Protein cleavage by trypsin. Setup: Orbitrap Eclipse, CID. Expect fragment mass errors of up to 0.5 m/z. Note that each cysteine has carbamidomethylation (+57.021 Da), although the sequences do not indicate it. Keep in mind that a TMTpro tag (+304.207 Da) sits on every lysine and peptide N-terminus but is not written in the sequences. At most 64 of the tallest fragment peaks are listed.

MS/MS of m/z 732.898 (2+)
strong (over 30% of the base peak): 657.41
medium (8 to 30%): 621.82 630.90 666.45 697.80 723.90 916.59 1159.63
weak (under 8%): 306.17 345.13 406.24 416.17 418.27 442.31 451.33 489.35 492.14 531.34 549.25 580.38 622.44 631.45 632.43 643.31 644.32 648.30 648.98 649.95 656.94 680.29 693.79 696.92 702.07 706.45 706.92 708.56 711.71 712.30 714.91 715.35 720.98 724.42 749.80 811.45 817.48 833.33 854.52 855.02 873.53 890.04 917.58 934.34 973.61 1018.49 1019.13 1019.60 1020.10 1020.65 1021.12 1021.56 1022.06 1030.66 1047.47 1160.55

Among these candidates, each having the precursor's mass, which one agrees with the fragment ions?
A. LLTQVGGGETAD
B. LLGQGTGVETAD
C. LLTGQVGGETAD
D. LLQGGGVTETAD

LLTGQVGGETAD (C). Matched ions (b and y): 13 for A, 8 for B, 15 for C and 8 for D.

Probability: 0.99
Peak labels: 306.17 is y3 | 418.27 is b1 | 549.25 is y6 | 632.43 is b3 | 648.30 is y7 | 723.90 is prec-H2O(2+) | 817.48 is b5 | 833.33 is y9 | 916.59 is b6 | 917.58 is b6 isotope | 934.34 is y10 | 973.61 is b7 | 1047.47 is y11 | 1159.63 is b9 | 1160.55 is b9 isotope